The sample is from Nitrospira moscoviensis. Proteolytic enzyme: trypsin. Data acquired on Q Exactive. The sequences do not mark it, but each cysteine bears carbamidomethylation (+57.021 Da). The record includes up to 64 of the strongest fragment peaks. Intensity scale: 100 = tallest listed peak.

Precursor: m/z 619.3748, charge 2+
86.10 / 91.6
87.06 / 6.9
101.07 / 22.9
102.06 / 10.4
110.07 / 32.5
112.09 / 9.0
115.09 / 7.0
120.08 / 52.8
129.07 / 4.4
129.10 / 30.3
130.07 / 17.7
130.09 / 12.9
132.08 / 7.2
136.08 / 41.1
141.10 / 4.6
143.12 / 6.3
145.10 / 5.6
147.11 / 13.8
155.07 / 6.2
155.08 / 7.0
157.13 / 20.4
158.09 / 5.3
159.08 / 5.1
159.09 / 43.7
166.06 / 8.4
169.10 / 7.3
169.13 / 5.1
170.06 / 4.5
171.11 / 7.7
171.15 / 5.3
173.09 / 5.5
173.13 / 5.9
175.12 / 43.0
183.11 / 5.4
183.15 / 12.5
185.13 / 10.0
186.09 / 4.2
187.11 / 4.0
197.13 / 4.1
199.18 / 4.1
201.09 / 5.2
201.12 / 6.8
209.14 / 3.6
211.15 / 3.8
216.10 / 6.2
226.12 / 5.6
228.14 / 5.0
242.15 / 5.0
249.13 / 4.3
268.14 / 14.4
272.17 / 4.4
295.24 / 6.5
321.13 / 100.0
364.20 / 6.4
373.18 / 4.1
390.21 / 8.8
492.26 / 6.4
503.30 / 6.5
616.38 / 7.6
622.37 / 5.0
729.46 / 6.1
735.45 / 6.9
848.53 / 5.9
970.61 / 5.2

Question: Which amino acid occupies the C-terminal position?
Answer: Arginine, symbol R.

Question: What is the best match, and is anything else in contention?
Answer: [-17.0265]-QRLQLLLSQR, 0.99

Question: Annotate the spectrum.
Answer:
y1+: 175.12
y3+: 390.21
y4+: 503.30
y5+: 616.38
y6+: 729.46
y8+: 970.61
b2+: 268.14
b5+: 622.37
b6+: 735.45
b7+: 848.53
y1-NH3+: 158.09
y3-NH3+: 373.18
b3-NH3+: 364.20
b4-NH3+: 492.26
Imm-L/I: 86.10
Imm-Q: 101.07
Imm-R-NH3: 112.09

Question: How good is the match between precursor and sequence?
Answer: The calculated m/z comes out at 619.3724, for an error of +3.9 ppm.

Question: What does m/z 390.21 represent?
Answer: The signal at m/z 390.21 is annotated y3+: the last 3 residues (SQR), charge 1+.